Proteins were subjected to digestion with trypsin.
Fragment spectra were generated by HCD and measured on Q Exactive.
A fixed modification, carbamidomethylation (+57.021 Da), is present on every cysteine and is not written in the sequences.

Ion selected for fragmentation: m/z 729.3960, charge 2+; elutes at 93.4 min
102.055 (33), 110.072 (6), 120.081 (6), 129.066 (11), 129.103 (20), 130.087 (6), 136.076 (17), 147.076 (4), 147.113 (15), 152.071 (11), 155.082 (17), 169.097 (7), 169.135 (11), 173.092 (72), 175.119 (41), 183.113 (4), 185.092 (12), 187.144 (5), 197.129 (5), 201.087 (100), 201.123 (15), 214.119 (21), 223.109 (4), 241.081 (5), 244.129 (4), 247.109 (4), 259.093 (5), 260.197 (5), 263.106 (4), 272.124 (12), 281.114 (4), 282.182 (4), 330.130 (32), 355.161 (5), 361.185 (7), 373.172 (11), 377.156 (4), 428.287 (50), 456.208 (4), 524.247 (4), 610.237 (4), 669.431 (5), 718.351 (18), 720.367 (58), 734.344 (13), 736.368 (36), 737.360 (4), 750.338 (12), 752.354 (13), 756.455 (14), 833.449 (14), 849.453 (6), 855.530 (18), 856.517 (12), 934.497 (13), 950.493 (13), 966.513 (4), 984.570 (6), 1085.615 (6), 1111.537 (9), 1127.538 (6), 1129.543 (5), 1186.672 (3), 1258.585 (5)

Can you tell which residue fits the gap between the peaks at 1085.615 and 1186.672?
A residue mass of 101.048, that of threonine (T), matches the observed gap of 101.057.

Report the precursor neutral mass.
1456.777 Da, calculated as (m/z − 1.00728) × 2.

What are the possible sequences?
GDVTTQ[+0.9840]VSLQPALK [secure, 98%]

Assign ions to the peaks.
428.287 y4
129.103 y1-H2O
855.530 y8
147.113 y1
756.455 y7
272.124 b3
373.172 b4
130.087 y1-NH3
1127.538 b11
984.570 y9
1085.615 y10
260.197 y2
669.431 y6
355.161 b4-H2O
244.129 a3
456.208 b5-H2O
1186.672 y11

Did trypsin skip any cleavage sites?
No missed cleavages.

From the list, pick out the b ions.
b3, b4 and b11.

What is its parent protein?
Superoxide dismutase (B5KFS8), residues 78 to 91 (other genes whose proteins hold it: 4).